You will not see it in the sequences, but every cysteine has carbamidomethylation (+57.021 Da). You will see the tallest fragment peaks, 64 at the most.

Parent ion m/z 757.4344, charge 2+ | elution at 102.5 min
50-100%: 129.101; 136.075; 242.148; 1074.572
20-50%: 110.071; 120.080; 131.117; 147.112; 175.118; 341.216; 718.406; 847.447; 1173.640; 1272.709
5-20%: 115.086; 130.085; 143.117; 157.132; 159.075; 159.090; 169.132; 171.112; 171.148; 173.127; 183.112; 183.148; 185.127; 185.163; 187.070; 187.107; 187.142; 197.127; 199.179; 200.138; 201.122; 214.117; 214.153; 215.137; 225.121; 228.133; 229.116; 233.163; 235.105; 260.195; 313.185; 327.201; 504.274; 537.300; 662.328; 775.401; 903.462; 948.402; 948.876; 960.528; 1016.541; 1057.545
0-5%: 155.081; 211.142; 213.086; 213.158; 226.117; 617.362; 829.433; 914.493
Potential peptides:
#1 LQVVNLETLTVER | 0.99
Elemental formula: C66H116N18O22
Share of listed intensity explained: 55%
Backbone bonds with an ion: 9 of 12
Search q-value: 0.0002
Peak identities: y1 175.118; y4 504.274; y5 617.362; y6 718.406; y7 847.447; y8 960.528; y9 1074.572; y10 1173.640; y11 1272.709; b2 242.148; b3 341.216; y7-18 829.433; y9-17 1057.545; b2-17 225.121; b5-17 537.300; a2 214.153; int(TV-28) 173.127; int(TV-18) 183.112; int(TL-28) 187.142; int(TL-18) 197.127; int(QV-28) 200.138; int(TV) 201.122; int(VN) 214.117; int(TL) 215.137; int(QV) 228.133; int(VE) 229.116; int(VVN) 313.185; int(QVV) 327.201

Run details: The peptides come from proteins digested with trypsin. Fragmentation by HCD; spectra measured on Q Exactive Plus.